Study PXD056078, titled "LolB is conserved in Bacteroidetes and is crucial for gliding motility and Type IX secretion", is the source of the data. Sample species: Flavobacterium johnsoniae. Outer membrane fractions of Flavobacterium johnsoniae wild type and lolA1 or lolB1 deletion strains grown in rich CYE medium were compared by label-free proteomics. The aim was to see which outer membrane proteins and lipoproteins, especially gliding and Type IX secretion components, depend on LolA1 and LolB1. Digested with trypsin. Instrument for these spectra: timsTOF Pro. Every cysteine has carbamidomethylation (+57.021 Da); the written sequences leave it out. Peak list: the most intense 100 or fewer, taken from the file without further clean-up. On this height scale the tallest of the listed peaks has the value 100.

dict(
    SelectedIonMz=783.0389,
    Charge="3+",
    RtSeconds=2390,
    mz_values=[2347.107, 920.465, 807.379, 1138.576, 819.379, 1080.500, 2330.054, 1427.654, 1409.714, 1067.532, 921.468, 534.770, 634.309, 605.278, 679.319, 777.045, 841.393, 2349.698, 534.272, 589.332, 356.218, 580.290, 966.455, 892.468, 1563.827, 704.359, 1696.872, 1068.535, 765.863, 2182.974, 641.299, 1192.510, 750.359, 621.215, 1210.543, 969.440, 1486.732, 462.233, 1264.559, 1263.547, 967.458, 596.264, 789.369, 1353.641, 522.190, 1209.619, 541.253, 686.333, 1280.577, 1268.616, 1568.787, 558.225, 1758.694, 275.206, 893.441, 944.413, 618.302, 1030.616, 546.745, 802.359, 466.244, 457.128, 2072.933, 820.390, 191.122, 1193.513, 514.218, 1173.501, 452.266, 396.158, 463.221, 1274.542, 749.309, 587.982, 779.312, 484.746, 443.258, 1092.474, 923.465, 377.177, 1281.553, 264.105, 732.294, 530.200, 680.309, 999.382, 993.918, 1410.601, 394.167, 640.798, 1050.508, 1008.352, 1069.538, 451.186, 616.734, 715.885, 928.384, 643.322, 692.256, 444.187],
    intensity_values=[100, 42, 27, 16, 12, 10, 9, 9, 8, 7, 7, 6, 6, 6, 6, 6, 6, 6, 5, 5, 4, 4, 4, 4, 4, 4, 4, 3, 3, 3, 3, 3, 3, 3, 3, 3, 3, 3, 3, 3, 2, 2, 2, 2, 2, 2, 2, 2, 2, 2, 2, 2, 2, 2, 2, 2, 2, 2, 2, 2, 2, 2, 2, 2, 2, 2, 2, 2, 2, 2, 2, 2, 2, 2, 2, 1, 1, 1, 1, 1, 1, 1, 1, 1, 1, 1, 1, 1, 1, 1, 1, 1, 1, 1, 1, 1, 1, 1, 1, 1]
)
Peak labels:
275.21	y(2)+
589.33	y(5)+
704.36	y(6)+
819.38	y(7)+
966.46	y(8)+
1080.50	y(9)+
605.28	y(10)++
1280.58	y(11)+
640.80	y(11)++
1427.65	y(12)+
679.32	b(5)+
750.36	b(6)+
807.38	b(7)+
920.47	b(8)+
1067.53	b(9)+
534.27	b(9)++
1138.58	b(10)+
634.31	b(11)++
944.41	b(16)++
2072.93	b(18)+
443.26	y(4)-NH3+
802.36	y(7)-NH3+
1192.51	y(10)-NH3+
596.26	y(10)-H2O++
1263.55	y(11)-NH3+
1410.60	y(12)-NH3+
789.37	b(7)-H2O+
1050.51	b(9)-NH3+
2182.97	b(19)-H2O+
1092.47	b(19)-NH3++
892.47	a(8)+
777.05	precursor-H2O+++
2347.11	precursor+
921.47	b(8)+ isotope
967.46	y(8)+ isotope
1068.54	b(9)+ isotope
1069.54	b(9)+ 2nd isotope
1193.51	y(10)-NH3+ isotope
1264.56	y(11)-NH3+ isotope
Possible peptides:
1. RPYFDAGLFAENFDDENAKK | 99%
Modified residues: none
Chemical formula: C106H151N27O34
Precursor error: +1.4 ppm
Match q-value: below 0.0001
Species: Flavobacterium johnsoniae